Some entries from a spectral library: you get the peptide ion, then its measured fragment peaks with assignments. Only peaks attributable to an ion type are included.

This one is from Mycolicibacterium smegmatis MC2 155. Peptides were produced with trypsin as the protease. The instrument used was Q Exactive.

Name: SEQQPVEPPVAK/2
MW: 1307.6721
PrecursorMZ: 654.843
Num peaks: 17
101.071 55 Q immonium
102.055 14 E immonium
129.102 22 y1-H2O
130.086 10 y1-NH3
147.113 14 y1
189.087 26 a2
201.123 17 y2-NH3
217.082 34 b2
218.150 19 y2
294.181 11 int(PPV)
345.139 17 b3
365.217 15 int(PPVA)
414.272 15 y4
423.227 16 int(PVEP)
511.323 100 y5
640.366 12 y6
836.488 51 y8
Estimated probability: 99%